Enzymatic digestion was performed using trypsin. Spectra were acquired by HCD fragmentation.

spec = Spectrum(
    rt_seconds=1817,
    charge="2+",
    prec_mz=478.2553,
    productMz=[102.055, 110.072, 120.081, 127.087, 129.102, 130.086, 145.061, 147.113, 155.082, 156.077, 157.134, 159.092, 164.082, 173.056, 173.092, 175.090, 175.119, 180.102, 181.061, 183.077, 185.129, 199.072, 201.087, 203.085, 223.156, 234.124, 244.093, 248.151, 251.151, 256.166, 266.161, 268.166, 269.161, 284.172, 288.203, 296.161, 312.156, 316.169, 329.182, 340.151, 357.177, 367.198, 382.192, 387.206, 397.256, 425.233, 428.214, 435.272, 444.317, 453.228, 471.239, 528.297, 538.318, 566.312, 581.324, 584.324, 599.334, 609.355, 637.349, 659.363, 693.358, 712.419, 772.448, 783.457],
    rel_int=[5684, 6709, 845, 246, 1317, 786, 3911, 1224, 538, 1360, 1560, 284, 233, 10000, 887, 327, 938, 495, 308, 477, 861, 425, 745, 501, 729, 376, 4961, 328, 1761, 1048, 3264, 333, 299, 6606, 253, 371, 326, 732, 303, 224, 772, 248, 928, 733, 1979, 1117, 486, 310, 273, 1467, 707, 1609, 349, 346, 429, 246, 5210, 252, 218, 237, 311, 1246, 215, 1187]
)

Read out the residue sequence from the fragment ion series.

The precursor at m/z 478.2553, charge 2+, has a neutral mass of 954.496 Da.

y ladder from the C-terminus, baseline water + proton = 19.018:
y1 147.113: +128.095 = K
y2 284.172: +137.059 = H
y3 397.256: +113.084 = L/I
y4 528.297: +131.041 = M
y5 599.334: +71.037 = A
y6 712.419: +113.085 = L/I
y7 783.457: +71.038 = A
Subtracting the last y ion from MH+: 172.05 = possibly D + G (order not shown)

Stepping through the b ions from the N-terminus, beginning from a proton (1.007):
b ion 173.056: +172.049 = possibly D + G (order not shown)
b ion 244.093: +71.037 = A
b ion 357.177: +113.084 = L/I
b ion 428.214: +71.037 = A

So far the sequence reads <gap 172.049>ALAMLHK, with masses in place of the unread parts. Any L could be I.

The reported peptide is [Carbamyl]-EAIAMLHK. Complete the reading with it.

- [Carbamyl]-E: calculated 172.048, observed 172.049
The whole peptide comes to 954.496 Da, against 954.496 measured.

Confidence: secure, 99%
Interpreted peaks:
mz,ion
102.055,imm E
110.072,imm H
129.102,y1-H2O
130.086,y1-NH3
145.061,a1
147.113,y1
157.134,internal AI-CO
173.056,b1
175.090,internal AM-CO
185.129,internal AI
203.085,internal AM
223.156,internal LH-CO
244.093,b2
251.151,internal LH
256.166,internal AIA
266.161,y2-H2O
284.172,y2
316.169,internal IAM
329.182,a3
357.177,b3
382.192,internal MLH
387.206,internal AIAM
397.256,y3
428.214,b4
453.228,internal AMLH
528.297,y4
599.334,y5
712.419,y6
783.457,y7